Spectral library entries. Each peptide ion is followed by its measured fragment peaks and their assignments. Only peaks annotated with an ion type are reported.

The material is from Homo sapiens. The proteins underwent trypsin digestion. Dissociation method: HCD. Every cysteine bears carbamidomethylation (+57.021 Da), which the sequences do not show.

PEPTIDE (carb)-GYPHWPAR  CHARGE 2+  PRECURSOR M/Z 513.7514
207.124 142 int. PH-CO
235.119 425 int. PH
264.097 26 b2
333.677 496 y5++
343.209 433 y3
382.203 999 y6++
498.207 110 b4
505.236 52 p-NH3++
529.289 808 y4
589.287 29 int. PHWPA
666.347 368 y5
763.399 759 y6
Estimated confidence: confident, 98%

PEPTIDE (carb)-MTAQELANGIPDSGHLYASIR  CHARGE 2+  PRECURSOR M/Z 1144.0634
101.072 56 immonium Q
110.072 79 immonium H
136.076 92 immonium Y
173.128 46 int. SI-CO
175.054 53 b1
175.119 158 y1
201.123 62 int. SI
258.090 53 b2-H2O
276.101 91 b2
301.152 92 int. TAQ
329.131 126 b3-H2O
347.138 128 b3
371.193 63 int. QEL
375.237 76 y3
430.192 98 int. TAQE
442.230 45 int. AQEL
446.273 77 y4
457.186 62 b4-H2O
475.196 91 b4
586.230 48 b5-H2O
587.215 51 b5-NH3
604.239 459 b5
608.305 68 y11++
609.336 142 y5
717.321 152 b6
788.359 98 b7
916.509 57 y8
959.425 236 b9
1003.527 229 y9
1135.555 85 p-NH3++
1215.613 999 y11
1328.705 54 y12
1385.717 120 y13
1499.757 123 y14
1570.797 116 y15
Estimated confidence: confident, 99%

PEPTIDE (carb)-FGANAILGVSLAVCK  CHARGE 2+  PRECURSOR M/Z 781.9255
120.081 437 immonium F
129.102 114 y1-H2O
130.086 55 y1-NH3
147.113 121 y1
163.087 121 a1
186.087 59 int. AN
191.081 119 b1
201.124 70 int. SL
243.109 74 int. GAN
248.103 302 b2
299.171 69 int. NAI
307.143 321 y2
314.145 85 int. GANA
319.139 161 b3
371.227 50 int. VSLA
406.212 156 y3
433.181 203 b4
477.248 127 y4
487.191 75 b5-NH3
504.220 999 b5
590.334 78 y5
617.303 188 b6
677.365 181 y6
730.392 48 b7
776.432 65 y7
833.454 544 y8
946.537 486 y9
1059.626 187 y10
1130.652 66 y11
Estimated confidence: confident, 99%

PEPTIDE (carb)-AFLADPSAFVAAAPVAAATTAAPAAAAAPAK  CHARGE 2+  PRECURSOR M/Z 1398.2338
262.118 125 b2
315.202 103 y3
375.203 269 b3
403.198 108 int. PSAF
446.241 161 b4
502.265 134 int. PSAFV
561.264 132 b5
573.305 131 int. PSAFVA
658.318 50 b6
767.442 383 y9
798.374 248 b8-H2O
816.388 47 b8
838.482 134 y10
963.456 132 b9
1010.554 47 y12
1062.505 92 b10
1182.656 43 y14
1253.696 76 y15
1520.840 999 y18
1591.874 317 y19
1662.889 183 y20
1733.970 245 y21
1833.028 102 y22
1980.059 121 y23
Estimated confidence: confident, 99%